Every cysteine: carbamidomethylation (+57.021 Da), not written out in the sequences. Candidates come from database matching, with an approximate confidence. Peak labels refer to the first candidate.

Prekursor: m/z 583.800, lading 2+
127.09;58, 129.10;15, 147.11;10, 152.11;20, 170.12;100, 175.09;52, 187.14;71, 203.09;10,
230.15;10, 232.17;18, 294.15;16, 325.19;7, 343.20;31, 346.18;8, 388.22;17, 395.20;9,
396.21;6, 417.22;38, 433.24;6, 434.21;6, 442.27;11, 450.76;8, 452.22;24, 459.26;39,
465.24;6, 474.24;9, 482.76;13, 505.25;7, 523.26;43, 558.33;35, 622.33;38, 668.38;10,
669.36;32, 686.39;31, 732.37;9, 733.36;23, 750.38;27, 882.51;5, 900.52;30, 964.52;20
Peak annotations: 147.11 -> y1+ +K, 294.15 -> y2+ +M(ox), 395.20 -> y3+ +T, 452.22 -> y4+ +G, 523.26 -> y5+ +A, 622.33 -> y6+ +V, 750.38 -> y7+ +Q, 964.52 -> y8+ +K(hib), 482.76 -> y8++, 203.09 -> b2+ +AM, 417.22 -> b3+ +K(hib), 129.10 -> y1-H2O+, 230.15 -> y2-CH4SO+, 388.22 -> y4-CH4SO+, 434.21 -> y4-H2O+, 459.26 -> y5-CH4SO+, 505.25 -> y5-H2O+, 558.33 -> y6-CH4SO+, 686.39 -> y7-CH4SO+, 732.37 -> y7-H2O+, 733.36 -> y7-NH3+, 900.52 -> y8-CH4SO+, 450.76 -> y8-CH4SO++, 474.24 -> y8-NH3++, 175.09 -> a2+, 442.27 -> internal-K(hib)QV
Peptide call: AMK(hib)QVAGTM(ox)K - 0.90
Mods: hydroxyisobutyrylation on K3 and oxidation on M9 | Explained intensity: 59% | Bonds covered: 8 of 9 | Source protein: ATP synthase F(1) complex subunit alpha, mitochondrial (Atp5f1a, Q03265) | Location: 425-434 | Organism: Mus musculus | Neutral mass: 1165.585 Da

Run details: Sample: Mus musculus. Protease used: trypsin. Instrument used: Q Exactive Plus. Fragmentation used: HCD.